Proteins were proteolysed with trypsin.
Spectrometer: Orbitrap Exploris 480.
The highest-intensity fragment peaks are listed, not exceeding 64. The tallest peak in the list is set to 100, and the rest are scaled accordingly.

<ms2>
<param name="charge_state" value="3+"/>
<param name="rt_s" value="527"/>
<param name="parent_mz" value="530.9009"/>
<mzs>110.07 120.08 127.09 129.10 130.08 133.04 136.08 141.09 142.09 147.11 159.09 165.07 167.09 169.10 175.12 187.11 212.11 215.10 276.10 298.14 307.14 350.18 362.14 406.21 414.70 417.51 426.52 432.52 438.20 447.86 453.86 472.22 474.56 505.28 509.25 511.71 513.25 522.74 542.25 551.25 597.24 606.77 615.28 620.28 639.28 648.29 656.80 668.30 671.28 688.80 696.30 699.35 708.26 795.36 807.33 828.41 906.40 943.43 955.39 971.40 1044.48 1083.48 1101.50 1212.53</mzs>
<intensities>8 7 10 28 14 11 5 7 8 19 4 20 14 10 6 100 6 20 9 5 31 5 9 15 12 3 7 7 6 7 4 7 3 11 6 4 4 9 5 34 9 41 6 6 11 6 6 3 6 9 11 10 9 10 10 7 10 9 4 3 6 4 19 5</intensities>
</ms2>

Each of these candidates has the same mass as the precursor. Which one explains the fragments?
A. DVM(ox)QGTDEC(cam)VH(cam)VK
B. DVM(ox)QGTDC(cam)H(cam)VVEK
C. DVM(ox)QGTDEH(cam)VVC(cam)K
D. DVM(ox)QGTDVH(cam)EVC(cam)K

Final answer: C, DVM(ox)QGTDEH(cam)VVC(cam)K. Matched b and y ions per candidate: 15 for A, 13 for B, 18 for C and 15 for D.

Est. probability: 0.90
What each peak is: y1 = 147.11, y2 = 307.14, y3 = 406.21, y4 = 505.28, y5 = 699.35, y5²⁺ = 350.18, y6 = 828.41, y6²⁺ = 414.70, y7 = 943.43, y7²⁺ = 472.22, y8 = 1044.48, y8²⁺ = 522.74, y9 = 1101.50, y9²⁺ = 551.25, y10²⁺ = 615.28, y11²⁺ = 688.80, b2 = 215.10, b3 = 362.14, y9-H2O = 1083.48, y9-H2O²⁺ = 542.25, y10-NH3 = 1212.53, y10-NH3²⁺ = 606.77, y11-CH4SO²⁺ = 656.80, b3-CH4SO = 298.14, a2 = 187.11, internal M(ox)Q = 276.10, imm(H) = 110.07, imm(C(cam)) = 133.04